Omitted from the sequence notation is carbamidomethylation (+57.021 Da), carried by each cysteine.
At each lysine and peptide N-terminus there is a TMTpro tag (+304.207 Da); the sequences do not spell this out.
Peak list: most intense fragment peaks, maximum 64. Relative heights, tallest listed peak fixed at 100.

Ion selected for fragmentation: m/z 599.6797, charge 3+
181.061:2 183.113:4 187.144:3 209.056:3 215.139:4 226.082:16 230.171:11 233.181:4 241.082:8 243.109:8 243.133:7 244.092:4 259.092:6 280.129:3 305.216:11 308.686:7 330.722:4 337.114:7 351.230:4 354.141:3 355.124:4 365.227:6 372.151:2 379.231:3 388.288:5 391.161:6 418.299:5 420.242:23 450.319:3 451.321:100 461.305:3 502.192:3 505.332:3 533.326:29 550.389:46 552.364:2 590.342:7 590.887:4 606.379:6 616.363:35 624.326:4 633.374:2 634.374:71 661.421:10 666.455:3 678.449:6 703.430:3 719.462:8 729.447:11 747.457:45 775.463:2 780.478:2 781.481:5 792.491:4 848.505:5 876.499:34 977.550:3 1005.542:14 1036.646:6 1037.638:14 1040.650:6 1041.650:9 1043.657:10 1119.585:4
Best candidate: DLTLEENQVK - firm, 99%
PTMs: only the fixed ones
Elemental formula: C66[13C]14H135N15[15N]4O26
Mass error: -0.2 ppm
Bond coverage: 9 of 9
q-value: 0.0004
Protein match: Structural maintenance of chromosomes protein 1A (SMC1A, Q14683)
Species: Homo sapiens
Observed mass: 1796.017 Da
Order not shown by the fragments: none
Identified fragments: 451.321: y1, 550.389: y2, 678.449: y3, 792.491: y4, 420.242: b1, 533.326: b2, 634.374: b3, 747.457: b4, 876.499: b5, 1005.542: b6, 1119.585: b7, 661.421: y3-NH3, 775.463: y4-NH3, 616.363: b3-H2O, 729.447: b4-H2O, 505.332: a2, 606.379: a3, 719.462: a4, 848.505: a5, 977.550: a6, 187.144: internal LT-CO, 215.139: internal LT, 226.082: internal EN-H2O, 241.082: internal EE-H2O, 243.109: internal NQ, 243.133: internal LE, 244.092: internal EN, 259.092: internal EE, 354.141: internal ENQ-H2O, 372.151: internal ENQ, 305.216: cleaved tag

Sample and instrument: The material is from Homo sapiens. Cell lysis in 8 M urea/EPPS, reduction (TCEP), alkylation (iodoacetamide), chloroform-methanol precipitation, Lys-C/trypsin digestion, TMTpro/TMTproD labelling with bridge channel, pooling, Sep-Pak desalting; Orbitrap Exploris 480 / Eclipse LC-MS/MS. The sample: material: cells. Proteins were cut into peptides with trypsin. Fragmented using HCD.